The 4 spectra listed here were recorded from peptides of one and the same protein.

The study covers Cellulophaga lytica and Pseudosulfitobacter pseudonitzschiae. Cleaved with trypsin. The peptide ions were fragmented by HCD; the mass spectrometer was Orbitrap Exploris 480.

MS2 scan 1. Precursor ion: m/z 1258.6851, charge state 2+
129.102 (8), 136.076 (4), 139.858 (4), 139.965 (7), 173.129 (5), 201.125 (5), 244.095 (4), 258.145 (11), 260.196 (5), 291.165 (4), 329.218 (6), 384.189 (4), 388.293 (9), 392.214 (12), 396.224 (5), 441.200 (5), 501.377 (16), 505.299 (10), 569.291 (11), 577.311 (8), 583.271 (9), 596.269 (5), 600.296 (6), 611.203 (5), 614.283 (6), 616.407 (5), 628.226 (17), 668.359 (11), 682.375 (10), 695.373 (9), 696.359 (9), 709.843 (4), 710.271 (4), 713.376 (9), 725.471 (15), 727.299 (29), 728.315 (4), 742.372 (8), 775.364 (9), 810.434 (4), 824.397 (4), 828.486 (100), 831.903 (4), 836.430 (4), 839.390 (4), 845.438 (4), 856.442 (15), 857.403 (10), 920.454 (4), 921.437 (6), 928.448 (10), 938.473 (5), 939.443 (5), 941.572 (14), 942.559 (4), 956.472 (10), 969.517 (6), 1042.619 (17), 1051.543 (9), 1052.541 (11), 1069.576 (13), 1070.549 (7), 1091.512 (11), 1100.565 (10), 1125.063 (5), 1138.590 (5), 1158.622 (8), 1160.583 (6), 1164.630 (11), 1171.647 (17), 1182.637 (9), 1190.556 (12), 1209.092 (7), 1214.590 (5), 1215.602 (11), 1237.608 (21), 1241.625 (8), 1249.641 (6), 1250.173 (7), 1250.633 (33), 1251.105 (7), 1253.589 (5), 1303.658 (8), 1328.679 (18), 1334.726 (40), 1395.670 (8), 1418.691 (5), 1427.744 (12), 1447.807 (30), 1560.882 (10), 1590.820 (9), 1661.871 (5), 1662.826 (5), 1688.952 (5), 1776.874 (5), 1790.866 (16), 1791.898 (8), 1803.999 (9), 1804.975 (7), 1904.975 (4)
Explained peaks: y2 260.196 | y3 388.293 | y4 501.377 | y5 616.407 | y7 828.486 | y8 941.572 | y9 1042.619 | y10 1171.647 | y11 1334.726 | y12 1447.807 | y13 1560.882 | y14 1688.952 | y15 1803.999 | y20(2+) 1158.622 | b2 201.125 | b3 258.145 | b6 600.296 | b7 713.376 | b9 956.472 | b11 1182.637 | y1-18 129.102 | b6-17 583.271 | b7-18 695.373 | b7-17 696.359 | b9-17 939.443 | b10-18 1051.543 | b10-17 1052.541 | b11-18 1164.630 | b12-17 1328.679 | a2 173.129 | prec-17(2+) 1250.173 | int EN 244.095 | int IPDD 441.200 | int PDDIK 569.291 | int PDDIKL 682.375 | imm Y 136.076
Peptide candidates:
- TVGVENLDQLIYETIPDDIKLK (very strong, 99%)
Another precursor seems to contribute: TPANTEKDAYVLDMISTYLTSGK (2+, m/z 1259.63): y3 291.165 | b4 384.189 | y4 392.214 | y5 505.299 | b6 614.283 | y6 668.359 | b7 742.372 | y8 856.442 | b8 857.403 | y10 1100.565 | y11 1215.602 | b12 1303.658 | b13 1418.691 | y13 1427.744 | y14 1590.820 | y16 1776.874 | y17 1904.975

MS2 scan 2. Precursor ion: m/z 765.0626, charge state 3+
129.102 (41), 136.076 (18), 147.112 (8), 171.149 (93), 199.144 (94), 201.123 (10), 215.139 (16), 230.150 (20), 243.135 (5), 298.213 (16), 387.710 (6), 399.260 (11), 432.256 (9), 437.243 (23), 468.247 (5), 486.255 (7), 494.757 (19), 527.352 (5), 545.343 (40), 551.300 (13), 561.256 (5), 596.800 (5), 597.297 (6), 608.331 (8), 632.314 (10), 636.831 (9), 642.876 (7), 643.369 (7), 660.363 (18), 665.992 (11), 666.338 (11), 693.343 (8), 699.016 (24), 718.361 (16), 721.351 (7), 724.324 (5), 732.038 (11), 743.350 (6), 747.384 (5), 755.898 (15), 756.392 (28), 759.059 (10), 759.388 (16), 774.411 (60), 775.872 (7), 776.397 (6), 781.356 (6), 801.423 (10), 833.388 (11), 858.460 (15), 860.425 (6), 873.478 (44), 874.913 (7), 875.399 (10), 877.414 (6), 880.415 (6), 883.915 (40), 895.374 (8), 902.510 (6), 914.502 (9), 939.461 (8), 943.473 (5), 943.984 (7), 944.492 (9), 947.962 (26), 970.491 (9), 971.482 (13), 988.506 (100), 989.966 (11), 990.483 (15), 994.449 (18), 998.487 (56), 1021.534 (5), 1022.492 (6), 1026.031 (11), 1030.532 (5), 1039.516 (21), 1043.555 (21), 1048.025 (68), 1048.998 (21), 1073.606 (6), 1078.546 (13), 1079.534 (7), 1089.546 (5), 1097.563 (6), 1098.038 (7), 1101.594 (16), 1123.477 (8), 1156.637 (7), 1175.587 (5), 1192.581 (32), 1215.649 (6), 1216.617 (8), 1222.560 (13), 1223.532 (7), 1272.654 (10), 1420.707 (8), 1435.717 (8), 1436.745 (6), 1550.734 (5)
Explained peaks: y1 147.112 | y3 432.256 | y4 545.343 | y5 660.363 | y6 774.411 | y6(2+) 387.710 | y7 873.478 | y7(2+) 437.243 | y8 988.506 | y8(2+) 494.757 | y9 1101.594 | y9(2+) 551.300 | y10 1215.649 | y10(2+) 608.331 | y11 1272.654 | y11(2+) 636.831 | y12 1435.717 | y12(2+) 718.361 | y13 1550.734 | y13(2+) 775.872 | y14(2+) 833.388 | y15(2+) 883.915 | y16(2+) 947.962 | y17(2+) 998.487 | y17(3+) 665.992 | y18(2+) 1048.025 | y18(3+) 699.016 | y19(2+) 1097.563 | y19(3+) 732.038 | b2 199.144 | b3 298.213 | b4 399.260 | b5 527.352 | b8 858.460 | b9 1021.534 | b10 1078.546 | b11 1192.581 | b11(2+) 596.800 | b13 1420.707 | b16(2+) 874.913 | y1-18 129.102 | y6-18 756.392 | y8-18 970.491 | y8-17 971.482 | y15-17(2+) 875.399 | y16-17(2+) 939.461 | y17-17(2+) 989.966 | y18-17(2+) 1039.516 | a2 171.149 | prec-18(3+) 759.059 | prec-17(3+) 759.388 | int VT 201.123 | int TK 230.150 | imm Y 136.076 | b11(2+)+i 597.297
Peptide candidates:
- VVVTKTDDYGNIDVNDLREK (very strong, 99%)

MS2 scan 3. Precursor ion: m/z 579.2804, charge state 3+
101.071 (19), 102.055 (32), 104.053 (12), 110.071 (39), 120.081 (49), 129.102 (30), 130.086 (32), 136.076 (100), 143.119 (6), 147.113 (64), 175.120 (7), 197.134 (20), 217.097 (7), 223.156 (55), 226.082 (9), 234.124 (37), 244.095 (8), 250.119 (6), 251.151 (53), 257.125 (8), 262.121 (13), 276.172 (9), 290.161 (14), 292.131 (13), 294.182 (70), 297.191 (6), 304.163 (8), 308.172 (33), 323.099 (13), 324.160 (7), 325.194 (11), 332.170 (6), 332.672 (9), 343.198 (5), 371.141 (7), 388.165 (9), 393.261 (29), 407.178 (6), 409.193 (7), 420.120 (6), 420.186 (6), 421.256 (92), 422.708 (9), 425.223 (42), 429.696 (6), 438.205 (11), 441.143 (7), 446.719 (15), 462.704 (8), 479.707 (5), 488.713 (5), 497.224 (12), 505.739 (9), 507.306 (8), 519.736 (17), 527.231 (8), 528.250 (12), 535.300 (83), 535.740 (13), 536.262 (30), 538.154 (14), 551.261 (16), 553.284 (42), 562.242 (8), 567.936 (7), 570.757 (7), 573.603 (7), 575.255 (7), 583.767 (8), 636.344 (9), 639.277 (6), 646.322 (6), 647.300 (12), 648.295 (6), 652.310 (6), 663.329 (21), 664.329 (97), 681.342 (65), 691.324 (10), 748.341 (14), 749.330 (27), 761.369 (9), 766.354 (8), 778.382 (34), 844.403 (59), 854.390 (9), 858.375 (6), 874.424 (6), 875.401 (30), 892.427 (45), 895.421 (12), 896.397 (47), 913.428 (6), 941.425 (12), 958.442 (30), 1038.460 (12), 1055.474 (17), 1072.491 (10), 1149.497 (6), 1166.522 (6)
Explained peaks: y1 147.113 | y2 294.182 | y3 425.223 | y4 553.284 | y5 681.342 | y6 844.403 | y6(2+) 422.708 | y7 958.442 | y8 1072.491 | b2 251.151 | b3 308.172 | b4 421.256 | b5 535.300 | b6(2+) 332.672 | b7 778.382 | b8 892.427 | b8(2+) 446.719 | b9(2+) 528.250 | y1-18 129.102 | y1-17 130.086 | y2-18 276.172 | y7-17 941.425 | b3-18 290.161 | b6-17(2+) 324.160 | b8-18 874.424 | b8-17 875.401 | b8-17(2+) 438.205 | b9-17 1038.460 | b9-17(2+) 519.736 | b10-17 1166.522 | b10-17(2+) 583.767 | b11-18(2+) 647.300 | a2 223.156 | a4 393.261 | a5 507.306 | prec-17(3+) 573.603 | int NE-18 226.082 | int NE 244.095 | int QQ 257.125 | int YQ 292.131 | int QQM 388.165 | int QMF 407.178 | int YQQ 420.186 | imm Q 101.071 | imm E 102.055 | imm M 104.053 | imm H 110.071 | imm F 120.081 | imm Y 136.076
Peptide candidates:
- HIGINENNYQQMFK (very strong, 99%)

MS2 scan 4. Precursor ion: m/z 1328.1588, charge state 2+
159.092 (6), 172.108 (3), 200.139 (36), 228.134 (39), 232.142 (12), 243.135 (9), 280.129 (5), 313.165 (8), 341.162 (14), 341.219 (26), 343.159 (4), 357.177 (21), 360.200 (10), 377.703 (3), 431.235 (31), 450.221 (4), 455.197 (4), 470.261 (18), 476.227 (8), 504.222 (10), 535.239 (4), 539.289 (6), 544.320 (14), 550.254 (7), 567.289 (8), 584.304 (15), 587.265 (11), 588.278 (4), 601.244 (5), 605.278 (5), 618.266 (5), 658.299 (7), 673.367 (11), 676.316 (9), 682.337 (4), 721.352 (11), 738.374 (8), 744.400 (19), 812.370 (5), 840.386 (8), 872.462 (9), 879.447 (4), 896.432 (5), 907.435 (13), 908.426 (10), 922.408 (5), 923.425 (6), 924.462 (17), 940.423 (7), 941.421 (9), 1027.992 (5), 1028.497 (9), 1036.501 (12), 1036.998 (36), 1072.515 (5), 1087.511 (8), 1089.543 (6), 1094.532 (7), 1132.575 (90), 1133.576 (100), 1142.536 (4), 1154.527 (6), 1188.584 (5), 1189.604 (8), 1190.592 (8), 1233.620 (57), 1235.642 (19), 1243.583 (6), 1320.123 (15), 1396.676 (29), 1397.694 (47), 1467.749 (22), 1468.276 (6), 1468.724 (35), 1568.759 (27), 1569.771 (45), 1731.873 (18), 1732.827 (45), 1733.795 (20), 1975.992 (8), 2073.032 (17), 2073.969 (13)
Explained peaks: y2 232.142 | y3 360.200 | y4 431.235 | y5 544.320 | y6 673.367 | y7 744.400 | y8 872.462 | y10 1132.575 | y11 1233.620 | y12 1396.676 | y13 1467.749 | y14 1568.759 | y18(2+) 1036.501 | b2 228.134 | b3 341.219 | b4 470.261 | b5 584.304 | b7 738.374 | b8 924.462 | b9 1087.511 | b10 1188.584 | y18-17(2+) 1027.992 | b5-17 567.289 | b7-17 721.352 | b8-17 907.435 | a2 200.139 | int LE 243.135 | int PGW 341.162 | int LEN 357.177 | int PGWY 504.222 | imm W 159.092 | y18-17(2+)+i 1028.497 | y10+i 1133.576 | y14+i 1569.771
Peptide candidates:
- NILENPGWYTAYTPYQAEIAQGR (strong, 90%)

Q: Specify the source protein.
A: Glycine dehydrogenase (decarboxylating) (gcvP, F0RED0, Cellulophaga lytica).

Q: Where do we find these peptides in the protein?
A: HIGINENNYQQMFK (10-23), TVGVENLDQLIYETIPDDIKLK (24-45), NILENPGWYTAYTPYQAEIAQGR (93-115), VVVTKTDDYGNIDVNDLREK (612-631).

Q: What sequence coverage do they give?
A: The covered part amounts to 79 of 950 residues (8%).